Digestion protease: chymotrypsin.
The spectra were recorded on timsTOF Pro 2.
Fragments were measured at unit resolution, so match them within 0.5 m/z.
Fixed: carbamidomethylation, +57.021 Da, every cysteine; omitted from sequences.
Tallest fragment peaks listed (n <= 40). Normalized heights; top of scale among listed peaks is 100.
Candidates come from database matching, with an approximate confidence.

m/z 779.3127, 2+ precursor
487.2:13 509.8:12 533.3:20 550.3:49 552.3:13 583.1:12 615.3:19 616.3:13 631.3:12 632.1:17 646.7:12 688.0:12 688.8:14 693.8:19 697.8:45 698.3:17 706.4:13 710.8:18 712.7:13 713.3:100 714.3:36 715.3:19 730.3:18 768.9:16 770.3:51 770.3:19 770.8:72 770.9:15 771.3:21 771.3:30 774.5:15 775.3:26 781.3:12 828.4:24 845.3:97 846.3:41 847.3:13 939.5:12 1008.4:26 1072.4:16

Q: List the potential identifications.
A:
1. HGEYQDDYPRDY	0.99

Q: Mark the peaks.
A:
b4 487.2
y4-NH3 533.3
y4 550.3
b5 615.3
y11(2+) 710.8
y5 713.3
y5 iso1 714.3
b6 730.3
prec-H2O(2+) 770.3
y6 828.4
b7 845.3
b7 iso1 846.3
b8 1008.4

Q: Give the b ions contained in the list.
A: b4, b5, b6, b7 and b8.

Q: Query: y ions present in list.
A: y4, y5, y6 and y11.